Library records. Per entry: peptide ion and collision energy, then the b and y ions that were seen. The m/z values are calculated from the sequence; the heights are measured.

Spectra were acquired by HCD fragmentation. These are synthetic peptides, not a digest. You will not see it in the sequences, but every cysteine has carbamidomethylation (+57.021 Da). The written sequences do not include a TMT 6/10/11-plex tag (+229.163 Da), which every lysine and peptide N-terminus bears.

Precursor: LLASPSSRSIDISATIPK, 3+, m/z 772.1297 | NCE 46
237.168 | 0.02 [y2(2+)]
343.254 | 0.50 [b1]
376.276 | 0.30 [y1]
456.338 | 0.31 [b2]
473.328 | 1.00 [y2]
521.316 | 0.05 [b8(2+)]
527.375 | 0.27 [b3]
564.832 | 0.01 [b9(2+)]
586.413 | 0.08 [y3]
614.407 | 0.31 [b4]
678.888 | 0.20 [b11(2+)]
687.460 | 0.04 [y4]
778.946 | 0.03 [b13(2+)]
798.492 | 0.05 [b6]
814.464 | 0.01 [b14(2+)]
845.529 | 0.01 [y6]
850.991 | 0.01 [y14(2+)]
885.524 | 0.03 [b7]
1128.657 | 0.02 [b9]
1356.768 | 0.04 [b11]

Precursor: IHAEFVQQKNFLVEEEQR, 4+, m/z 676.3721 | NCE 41
175.119 | 0.17 [y1]
240.660 | 0.53 [b2(2+)]
276.179 | 0.30 [b3(2+)]
303.178 | 0.26 [y2]
340.700 | 1.00 [b4(2+)]
343.254 | 0.30 [b1]
414.234 | 0.48 [b5(2+)]
432.220 | 0.09 [y3]
463.768 | 0.04 [b6(2+)]
480.313 | 0.39 [b2]
513.973 | 0.01 [b9(3+)]
527.798 | 0.02 [b7(2+)]
551.350 | 0.14 [b3]
561.263 | 0.11 [y4]
680.393 | 0.25 [b4]
690.305 | 0.11 [y5]
760.917 | 0.03 [y10(2+)]
789.374 | 0.15 [y6]
824.946 | 0.03 [y11(2+)]
827.461 | 0.13 [b5]
888.976 | 0.04 [y12(2+)]
902.458 | 0.06 [y7]
926.530 | 0.04 [b6]
938.510 | 0.01 [y13(2+)]
1049.526 | 0.02 [y8]
1163.569 | 0.02 [y9]

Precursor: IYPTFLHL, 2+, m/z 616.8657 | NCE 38
269.161 | 1.00 [y2]
343.254 | 0.39 [b1]
382.245 | 0.06 [y3]
506.318 | 0.57 [b2]
529.313 | 0.02 [y4]
551.318 | 0.03 [b7(2+)]
603.370 | 0.02 [b3]
704.418 | 0.33 [b4]
727.414 | 0.02 [y6]
851.486 | 0.59 [b5]
890.477 | 0.01 [y7]
964.570 | 0.30 [b6]

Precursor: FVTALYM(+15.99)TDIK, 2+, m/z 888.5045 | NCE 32
376.276 | 0.47 [y1]
377.239 | 0.55 [b1]
476.307 | 0.49 [b2]
489.360 | 1.00 [y2]
577.355 | 0.34 [b3]
604.387 | 0.20 [y3]
648.392 | 0.48 [b4]
705.434 | 0.18 [y4]
761.476 | 0.60 [b5]
852.470 | 0.09 [y5]
924.539 | 0.27 [b6]
1015.533 | 0.12 [y6]
1071.575 | 0.03 [b7]
1128.617 | 0.07 [y7]
1172.622 | 0.01 [b8]
1199.654 | 0.05 [y8]
1287.649 | 0.12 [b9]
1300.702 | 0.09 [y9]
1399.770 | 0.04 [y10]
1400.733 | 0.05 [b10]

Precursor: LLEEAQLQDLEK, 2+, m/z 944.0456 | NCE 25
343.254 | 0.48 [b1]
376.276 | 0.68 [y1]
456.338 | 0.38 [b2]
505.318 | 0.25 [y2]
585.381 | 0.45 [b3]
618.402 | 1.00 [y3]
714.424 | 0.46 [b4]
733.429 | 0.31 [y4]
772.922 | 0.03 [y11(2+)]
785.461 | 0.34 [b5]
861.488 | 0.40 [y5]
913.519 | 0.45 [b6]
974.572 | 0.34 [y6]
1026.603 | 0.38 [b7]
1102.631 | 0.21 [y7]
1154.662 | 0.19 [b8]
1173.668 | 0.35 [y8]
1269.689 | 0.60 [b9]
1302.710 | 0.24 [y9]
1382.773 | 0.11 [b10]
1431.753 | 0.22 [y10]
1511.815 | 0.23 [b11]
1544.837 | 0.24 [y11]

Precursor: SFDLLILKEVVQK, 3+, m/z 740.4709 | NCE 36
317.202 | 0.11 [b1]
376.276 | 0.23 [y1]
464.271 | 0.04 [b2]
504.334 | 0.24 [y2]
579.298 | 0.38 [b3]
594.889 | 0.15 [y6(2+)]
603.403 | 0.30 [y3]
651.431 | 0.20 [y7(2+)]
692.382 | 0.14 [b4]
694.950 | 0.26 [b8(2+)]
702.471 | 0.21 [y4]
707.974 | 0.17 [y8(2+)]
759.471 | 0.40 [b9(2+)]
764.516 | 0.08 [y9(2+)]
805.466 | 0.24 [b5]
809.005 | 0.21 [b10(2+)]
821.058 | 0.34 [y10(2+)]
831.514 | 0.17 [y5]
858.539 | 0.20 [b11(2+)]
878.571 | 0.04 [y11(2+)]
918.550 | 0.16 [b6]
922.568 | 0.09 [b12(2+)]
952.105 | 0.08 [y12(2+)]
1031.634 | 1.00 [b7]
1188.772 | 0.06 [y6]

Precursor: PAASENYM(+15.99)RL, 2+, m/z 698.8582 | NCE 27
398.260 | 0.50 [b2]
469.297 | 0.50 [b3]
633.311 | 1.00 [b9(2+)]
685.372 | 1.00 [b5]

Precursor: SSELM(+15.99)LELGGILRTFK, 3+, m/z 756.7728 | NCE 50
317.202 | 0.31 [b1]
376.276 | 0.27 [y1]
390.750 | 0.02 [y4(2+)]
404.234 | 0.29 [b2]
523.344 | 0.26 [y2]
533.277 | 1.00 [b3]
560.856 | 0.02 [y8(2+)]
617.398 | 0.07 [y9(2+)]
624.392 | 0.31 [y3]
646.361 | 0.62 [b4]
681.919 | 0.02 [y10(2+)]
738.461 | 0.04 [y11(2+)]
780.493 | 0.04 [y4]
793.396 | 0.10 [b5]
893.577 | 0.02 [y5]
1063.682 | 0.02 [y7]
1120.704 | 0.08 [y8]
1233.788 | 0.05 [y9]
1362.831 | 0.03 [y10]
1475.915 | 0.02 [y11]
1893.035 | 0.01 [b15]

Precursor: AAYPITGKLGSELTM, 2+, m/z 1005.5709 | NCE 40
150.058 | 0.01 [y1]
251.106 | 0.03 [y2]
301.207 | 0.58 [b1]
372.244 | 1.00 [b2]
535.308 | 0.52 [b3]
630.889 | 0.07 [b8(2+)]
632.361 | 0.04 [b4]
633.352 | 0.01 [y10(2+)]
687.431 | 0.02 [b9(2+)]
715.942 | 0.02 [b10(2+)]
745.445 | 0.11 [b5]
759.458 | 0.03 [b11(2+)]
823.980 | 0.06 [b12(2+)]
846.492 | 0.02 [b6]
903.514 | 0.02 [b7]
1107.628 | 0.01 [y8]
1164.650 | 0.02 [y9]
1265.697 | 0.02 [y10]
1475.834 | 0.02 [y12]

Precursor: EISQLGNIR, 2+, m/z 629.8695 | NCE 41
175.119 | 0.92 [y1]
288.203 | 0.16 [y2]
359.213 | 1.00 [b1]
402.246 | 0.04 [y3]
459.267 | 0.16 [y4]
472.297 | 0.45 [b2]
559.329 | 0.46 [b3]
572.352 | 0.13 [y5]
687.387 | 0.81 [b4]
700.410 | 0.08 [y6]
787.442 | 0.24 [y7]
800.472 | 0.16 [b5]
857.493 | 0.23 [b6]
900.526 | 0.31 [y8]
971.536 | 0.17 [b7]

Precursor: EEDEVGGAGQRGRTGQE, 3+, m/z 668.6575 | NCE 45
148.060 | 0.09 [y1]
276.119 | 0.02 [y2]
333.140 | 0.03 [y3]
359.213 | 0.23 [b1]
402.210 | 0.01 [y7(2+)]
434.188 | 0.02 [y4]
466.239 | 0.02 [y8(2+)]
488.255 | 0.20 [b2]
494.750 | 0.02 [y9(2+)]
530.268 | 0.02 [y10(2+)]
558.779 | 0.03 [y11(2+)]
587.290 | 0.05 [y12(2+)]
590.289 | 0.03 [y5]
603.282 | 1.00 [b3]
636.824 | 0.19 [y13(2+)]
647.311 | 0.18 [y6]
679.331 | 0.04 [b11(2+)]
701.345 | 0.16 [y14(2+)]
707.842 | 0.01 [b12(2+)]
732.325 | 0.81 [b4]
758.859 | 0.07 [y15(2+)]
803.412 | 0.04 [y7]
823.380 | 0.04 [y16(2+)]
831.393 | 0.07 [b5]
864.927 | 0.01 [b15(2+)]
888.415 | 0.08 [b6]
945.436 | 0.10 [b7]
988.492 | 0.02 [y9]
1016.473 | 0.02 [b8]
1073.495 | 0.01 [b9]
1173.572 | 0.01 [y12]

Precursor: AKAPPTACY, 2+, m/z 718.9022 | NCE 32
182.081 | 0.04 [y1]
301.207 | 0.08 [b1]
342.112 | 0.34 [y2]
413.149 | 0.04 [y3]
413.781 | 0.29 [b4(2+)]
462.308 | 0.02 [b5(2+)]
512.831 | 0.89 [b6(2+)]
548.350 | 0.84 [b7(2+)]
611.249 | 0.12 [y5]
628.365 | 0.82 [b8(2+)]
658.465 | 0.46 [b2]
708.302 | 1.00 [y6]
729.502 | 0.85 [b3]
779.339 | 0.06 [y7]
826.555 | 0.05 [b4]
1024.656 | 0.13 [b6]
1095.693 | 0.22 [b7]
1136.597 | 0.06 [y8]
1255.723 | 0.01 [b8]

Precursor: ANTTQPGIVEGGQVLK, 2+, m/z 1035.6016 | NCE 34
301.207 | 0.17 [b1]
376.276 | 0.44 [y1]
415.250 | 0.15 [b2]
489.360 | 0.32 [y2]
516.298 | 0.19 [b3]
588.428 | 0.13 [y3]
617.346 | 0.35 [b4]
663.403 | 0.06 [y11(2+)]
745.404 | 1.00 [b5]
773.508 | 0.07 [y5]
830.530 | 0.31 [y6]
842.457 | 0.02 [b6]
899.478 | 0.10 [b7]
959.572 | 0.21 [y7]
1012.562 | 0.20 [b8]
1058.641 | 0.22 [y8]
1111.631 | 0.10 [b9]
1171.725 | 0.06 [y9]
1228.746 | 0.06 [y10]
1240.673 | 0.11 [b10]
1297.695 | 0.03 [b11]
1325.799 | 0.81 [y11]
1354.716 | 0.03 [b12]
1453.858 | 0.05 [y12]
1482.775 | 0.06 [b13]
1554.905 | 0.04 [y13]
1581.843 | 0.03 [b14]
1655.953 | 0.02 [y14]
1694.927 | 0.03 [b15]